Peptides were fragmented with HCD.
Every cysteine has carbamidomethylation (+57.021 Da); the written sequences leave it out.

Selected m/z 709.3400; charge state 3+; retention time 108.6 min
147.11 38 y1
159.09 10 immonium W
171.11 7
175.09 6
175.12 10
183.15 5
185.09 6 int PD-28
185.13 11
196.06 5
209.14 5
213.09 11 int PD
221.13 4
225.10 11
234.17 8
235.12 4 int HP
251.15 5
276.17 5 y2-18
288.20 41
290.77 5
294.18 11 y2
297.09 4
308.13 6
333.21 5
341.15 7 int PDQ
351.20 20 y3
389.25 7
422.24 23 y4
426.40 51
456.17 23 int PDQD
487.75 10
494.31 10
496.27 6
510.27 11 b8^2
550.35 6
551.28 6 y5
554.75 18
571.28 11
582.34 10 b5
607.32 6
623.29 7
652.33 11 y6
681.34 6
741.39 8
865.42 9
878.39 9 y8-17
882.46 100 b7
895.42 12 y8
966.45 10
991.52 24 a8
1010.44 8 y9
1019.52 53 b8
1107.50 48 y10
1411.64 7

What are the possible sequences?
RLNPTWNHPDQDTEAGFK, 99%

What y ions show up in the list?
y1, y2, y3, y4, y5, y6, y8, y9 and y10.

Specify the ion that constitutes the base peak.
At m/z 882.46 the ion is b7, which denotes the first 7 residues (RLNPTWN), charge 1+.

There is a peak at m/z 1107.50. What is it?
The identity of the m/z 1107.50 peak is y10: the last 10 residues (PDQDTEAGFK), charge 1+.